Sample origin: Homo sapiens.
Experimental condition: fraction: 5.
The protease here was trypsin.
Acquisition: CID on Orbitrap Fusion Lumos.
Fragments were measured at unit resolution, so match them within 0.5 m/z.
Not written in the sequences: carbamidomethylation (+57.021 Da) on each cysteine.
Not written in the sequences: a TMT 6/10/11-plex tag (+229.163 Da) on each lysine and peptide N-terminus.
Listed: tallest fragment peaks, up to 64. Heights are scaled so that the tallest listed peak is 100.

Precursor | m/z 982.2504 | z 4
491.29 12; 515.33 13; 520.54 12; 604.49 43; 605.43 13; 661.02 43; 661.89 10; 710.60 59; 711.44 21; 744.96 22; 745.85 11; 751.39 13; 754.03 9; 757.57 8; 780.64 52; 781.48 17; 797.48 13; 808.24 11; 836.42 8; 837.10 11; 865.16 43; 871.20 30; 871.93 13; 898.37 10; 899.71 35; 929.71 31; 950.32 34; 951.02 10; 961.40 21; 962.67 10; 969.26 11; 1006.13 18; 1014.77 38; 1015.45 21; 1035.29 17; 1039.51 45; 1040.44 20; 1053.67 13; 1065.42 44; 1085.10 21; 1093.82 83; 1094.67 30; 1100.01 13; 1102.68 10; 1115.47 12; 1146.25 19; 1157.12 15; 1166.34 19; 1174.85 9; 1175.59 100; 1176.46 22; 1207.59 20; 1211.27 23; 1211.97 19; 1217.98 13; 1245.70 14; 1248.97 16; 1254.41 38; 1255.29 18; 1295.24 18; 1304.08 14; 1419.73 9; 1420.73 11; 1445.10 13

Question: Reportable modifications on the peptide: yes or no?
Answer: No, there is none to report.

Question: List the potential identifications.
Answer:
* VGEPGQAGNPALVSAYGTGLEGGTTGIQSEFFINTTR - 0.99

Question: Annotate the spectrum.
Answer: y4 (491.29) | b3 (515.33) | y5 (604.49) | y5 13C (605.43) | b12^2 (661.02) | b13^2 (710.60) | y6 (751.39) | y13^2 (757.57) | b6 (797.48) | y15^2 (836.42) | y16^2 (865.16) | y7 (898.37) | y17^2 (929.71) | b18^2 (950.32) | y19^2 (1014.77) | b20^2 (1035.29) | b9 (1039.51) | b9 13C (1040.44) | y20^2 (1065.42) | y21^2 (1093.82) | b11 (1207.59) | y24^2 (1254.41) | y25^2 (1304.08) | b13 (1419.73)

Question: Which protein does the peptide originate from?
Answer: Filamin-B (FLNB, O75369), residues 2375 to 2411.